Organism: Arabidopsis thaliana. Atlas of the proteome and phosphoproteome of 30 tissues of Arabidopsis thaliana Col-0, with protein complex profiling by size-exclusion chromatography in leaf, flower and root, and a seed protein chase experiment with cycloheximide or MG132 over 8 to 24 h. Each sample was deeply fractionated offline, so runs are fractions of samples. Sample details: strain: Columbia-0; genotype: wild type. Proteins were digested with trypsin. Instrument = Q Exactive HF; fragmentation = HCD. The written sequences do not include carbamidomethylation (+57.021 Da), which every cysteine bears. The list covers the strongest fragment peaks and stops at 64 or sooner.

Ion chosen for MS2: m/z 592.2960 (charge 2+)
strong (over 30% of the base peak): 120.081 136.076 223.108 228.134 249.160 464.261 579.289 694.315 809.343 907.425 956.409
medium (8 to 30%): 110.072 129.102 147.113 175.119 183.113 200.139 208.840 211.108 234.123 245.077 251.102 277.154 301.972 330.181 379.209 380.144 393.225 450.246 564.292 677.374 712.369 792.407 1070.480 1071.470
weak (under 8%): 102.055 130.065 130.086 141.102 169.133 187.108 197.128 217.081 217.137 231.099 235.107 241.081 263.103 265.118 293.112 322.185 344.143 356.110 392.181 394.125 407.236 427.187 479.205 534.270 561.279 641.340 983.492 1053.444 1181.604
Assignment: LYDDLNAGFR
Posterior probability: 0.90
Alternative assignments: none
PTMs: none; Theoretical neutral mass: 1182.5669 Da; Explained intensity: 48%; Bonds covered: 9 of 9; Neutral mass: 1182.577 Da
Peak labels: {"Imm-Y": 136.076, "y8": 907.425, "a2": 249.160, "internal LN": 228.134, "Imm-F": 120.081, "y9": 1070.480, "y1": 175.119, "y5": 564.292, "y6": 677.374, "y7": 792.407, "b2": 277.154, "internal LN-28": 200.139, "y4": 450.246, "y3": 379.209, "internal DDL": 344.143, "y2": 322.185, "internal YDD": 394.125, "b3": 392.181}